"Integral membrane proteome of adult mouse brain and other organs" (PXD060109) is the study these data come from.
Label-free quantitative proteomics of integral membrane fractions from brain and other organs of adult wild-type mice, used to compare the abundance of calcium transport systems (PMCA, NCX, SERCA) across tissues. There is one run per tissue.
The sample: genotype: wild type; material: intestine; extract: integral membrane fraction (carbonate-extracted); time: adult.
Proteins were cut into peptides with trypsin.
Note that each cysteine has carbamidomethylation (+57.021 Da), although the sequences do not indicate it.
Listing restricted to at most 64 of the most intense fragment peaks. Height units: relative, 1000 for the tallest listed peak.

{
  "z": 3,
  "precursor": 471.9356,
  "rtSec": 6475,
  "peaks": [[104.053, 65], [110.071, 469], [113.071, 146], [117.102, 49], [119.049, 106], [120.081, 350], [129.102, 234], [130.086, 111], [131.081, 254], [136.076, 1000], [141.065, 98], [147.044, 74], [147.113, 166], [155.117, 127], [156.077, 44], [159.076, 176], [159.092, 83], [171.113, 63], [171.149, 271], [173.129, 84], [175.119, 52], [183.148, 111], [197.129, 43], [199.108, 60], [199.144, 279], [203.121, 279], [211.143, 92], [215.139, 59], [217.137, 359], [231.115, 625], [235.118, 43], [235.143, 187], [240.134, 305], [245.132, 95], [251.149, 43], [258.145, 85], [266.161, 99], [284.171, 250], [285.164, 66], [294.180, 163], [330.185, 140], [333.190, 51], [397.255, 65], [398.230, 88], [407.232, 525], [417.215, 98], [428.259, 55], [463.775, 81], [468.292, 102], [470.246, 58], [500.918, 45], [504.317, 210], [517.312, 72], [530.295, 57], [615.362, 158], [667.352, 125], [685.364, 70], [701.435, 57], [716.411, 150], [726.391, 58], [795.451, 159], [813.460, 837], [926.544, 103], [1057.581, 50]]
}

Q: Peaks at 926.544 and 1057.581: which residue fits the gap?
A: That is a gap of 131.037, so it matches methionine (M) (residue mass 131.040).

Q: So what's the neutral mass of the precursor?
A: Subtract 1.00728 from the m/z and multiply the result by 3: 1412.785 Da.

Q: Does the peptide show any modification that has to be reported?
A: No modification to report.

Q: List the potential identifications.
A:
* GTVVMIPTFALHK (0.99)

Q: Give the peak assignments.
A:
147.113 y1+
284.171 y2+
397.255 y3+
468.292 y4+
615.362 y5+
716.411 y6+
813.460 y7+
407.232 y7++
926.544 y8+
463.775 y8++
1057.581 y9+
159.076 b2+
258.145 b3+
129.102 y1-H2O+
130.086 y1-NH3+
266.161 y2-H2O+
795.451 y7-H2O+
398.230 y7-H2O++
141.065 b2-H2O+
240.134 b3-H2O+
470.246 b5-H2O+
131.081 a2+
171.113 int PT-CO
171.149 int VV-CO
183.148 int IP-CO
199.108 int PT
199.144 int VV
203.121 int VM-CO
211.143 int IP
217.137 int MI-CO
231.115 int VM
245.132 int MI
251.149 int LH
330.185 int VVM
417.215 int PTFA
530.295 int PTFAL
667.352 int PTFALH
104.053 imm(M)
110.071 imm(H)
120.081 imm(F)

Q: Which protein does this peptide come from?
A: Cytochrome P450 3A13 (Cyp3a13, Q64464), residues 391 to 403.